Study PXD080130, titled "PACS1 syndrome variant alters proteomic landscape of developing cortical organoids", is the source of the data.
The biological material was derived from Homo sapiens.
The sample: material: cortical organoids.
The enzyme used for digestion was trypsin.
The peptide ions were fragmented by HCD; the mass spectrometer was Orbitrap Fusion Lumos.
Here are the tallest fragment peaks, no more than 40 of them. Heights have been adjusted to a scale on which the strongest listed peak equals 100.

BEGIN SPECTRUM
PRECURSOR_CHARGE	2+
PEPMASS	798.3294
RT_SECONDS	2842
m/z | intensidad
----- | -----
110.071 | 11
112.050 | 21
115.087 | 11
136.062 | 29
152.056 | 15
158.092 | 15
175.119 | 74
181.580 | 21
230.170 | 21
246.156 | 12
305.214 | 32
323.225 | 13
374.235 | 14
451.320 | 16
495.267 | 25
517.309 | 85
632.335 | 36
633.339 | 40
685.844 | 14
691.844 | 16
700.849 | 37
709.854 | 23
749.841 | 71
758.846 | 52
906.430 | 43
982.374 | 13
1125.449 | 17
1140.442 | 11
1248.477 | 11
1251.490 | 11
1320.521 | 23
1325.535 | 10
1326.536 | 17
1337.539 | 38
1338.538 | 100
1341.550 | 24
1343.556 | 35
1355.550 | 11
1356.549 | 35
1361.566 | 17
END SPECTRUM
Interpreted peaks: 175.119 (y1 +R), 246.156 (y2 +A), 517.309 (y5 +SAL), 632.335 (y6 +D), 158.092 (y1-NH3), 305.214 (intact tag)
Likeliest peptide: [TMTpro]-S[Phospho]GC[Carbamidomethyl]C[Carbamidomethyl]DDSALAR
How sure: 90%
Mods: a TMTpro tag on the N-terminus, phosphorylation on S1, carbamidomethylation on C3 and carbamidomethylation on C4 | Chemical formula: C52[13C]7H100N17[15N]2O26PS2 | Bonds covered: 4 of 10 | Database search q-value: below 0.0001 | From protein: Calmodulin-regulated spectrin-associated protein 3 (CAMSAP3, Q9P1Y5) | Residues: 1020-1030 | Organism: Homo sapiens | Observed mass: 1594.644 Da